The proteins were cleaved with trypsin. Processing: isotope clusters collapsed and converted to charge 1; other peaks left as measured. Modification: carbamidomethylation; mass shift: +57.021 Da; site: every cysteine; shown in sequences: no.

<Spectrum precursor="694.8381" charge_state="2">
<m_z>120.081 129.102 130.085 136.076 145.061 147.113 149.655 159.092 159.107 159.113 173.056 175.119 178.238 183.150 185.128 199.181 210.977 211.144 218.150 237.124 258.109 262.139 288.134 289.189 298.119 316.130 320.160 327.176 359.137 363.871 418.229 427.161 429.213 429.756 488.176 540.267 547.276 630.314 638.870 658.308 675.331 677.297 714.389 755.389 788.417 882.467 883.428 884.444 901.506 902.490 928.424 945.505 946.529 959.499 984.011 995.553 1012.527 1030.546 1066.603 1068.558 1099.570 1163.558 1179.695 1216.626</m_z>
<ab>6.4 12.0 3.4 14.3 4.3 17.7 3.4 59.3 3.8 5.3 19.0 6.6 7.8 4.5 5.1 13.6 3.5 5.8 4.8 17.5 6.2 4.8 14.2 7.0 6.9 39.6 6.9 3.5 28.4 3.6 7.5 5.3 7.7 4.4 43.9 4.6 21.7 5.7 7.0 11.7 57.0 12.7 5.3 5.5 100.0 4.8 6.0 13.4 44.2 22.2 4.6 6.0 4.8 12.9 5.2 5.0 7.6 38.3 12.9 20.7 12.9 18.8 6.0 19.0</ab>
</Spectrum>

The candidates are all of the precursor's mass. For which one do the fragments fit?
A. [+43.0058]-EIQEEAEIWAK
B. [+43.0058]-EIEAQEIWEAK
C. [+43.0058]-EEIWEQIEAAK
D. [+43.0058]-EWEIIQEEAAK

Answer: D
Matched b and y ions stand at 4 for A, 4 for B, 7 for C and 13 for D.

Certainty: fairly confident, 90%
Annotation: y1-18 129.102 | y1-17 130.085 | a1 145.061 | y1 147.113 | W immonium 159.092 | b1 173.056 | y2 218.150 | int. QE 258.109 | int. WE-28 288.134 | y3 289.189 | int. WE-18 298.119 | int. WE 316.130 | b2 359.137 | y4 418.229 | int. WEI 429.213 | b3 488.176 | y5 547.276 | y6-17 658.308 | y6 675.331 | y7 788.417 | y8 901.506 | y9-18 1012.527 | y9 1030.546 | y10 1216.626